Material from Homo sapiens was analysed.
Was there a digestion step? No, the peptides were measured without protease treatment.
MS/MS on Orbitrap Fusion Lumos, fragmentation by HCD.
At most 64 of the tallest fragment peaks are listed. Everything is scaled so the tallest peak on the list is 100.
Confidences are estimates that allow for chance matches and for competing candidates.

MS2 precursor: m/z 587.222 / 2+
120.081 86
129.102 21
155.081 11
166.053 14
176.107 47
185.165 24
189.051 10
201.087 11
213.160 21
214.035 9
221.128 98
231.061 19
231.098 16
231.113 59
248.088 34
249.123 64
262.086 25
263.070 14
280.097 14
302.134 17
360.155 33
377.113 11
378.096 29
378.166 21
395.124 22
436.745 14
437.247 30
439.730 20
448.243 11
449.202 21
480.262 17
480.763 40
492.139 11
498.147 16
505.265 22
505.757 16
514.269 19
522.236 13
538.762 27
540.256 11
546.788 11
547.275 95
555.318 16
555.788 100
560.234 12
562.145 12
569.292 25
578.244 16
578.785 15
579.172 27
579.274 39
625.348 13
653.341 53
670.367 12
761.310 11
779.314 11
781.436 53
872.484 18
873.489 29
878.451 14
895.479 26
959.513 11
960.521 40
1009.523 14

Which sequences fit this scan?
FTEAESNM[+15.9949]ND
Probability correct: 99%

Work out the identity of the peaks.
imm F at 120.081 | a_2 at 221.128 | y_2-NH3 at 231.061 | b_2-H2O at 231.113 | y_2 at 248.088 | b_2 at 249.123 | int. TEA at 302.134 | b_3-H2O at 360.155 | y_3-H2O at 377.113 | y_3-NH3 at 378.096 | b_3 at 378.166 | y_3 at 395.124 | b_4 at 449.202 | y_4-NH3 at 492.139 | b_5-H2O at 560.234 | b_5 at 578.244 | y_5-NH3 at 579.172 | b_7-H2O at 761.310 | b_7 at 779.314

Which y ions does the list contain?
y2 and y3.

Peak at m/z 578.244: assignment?
The m/z 578.244 peak is b_5, meaning the first 5 residues (FTEAE), charge 1+.

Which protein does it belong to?
Tubulin beta-3 chain (TUBB3, Q13509), residues 408 to 417 (other genes whose proteins hold it: 8).

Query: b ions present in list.
b2, b3, b4, b5 and b7.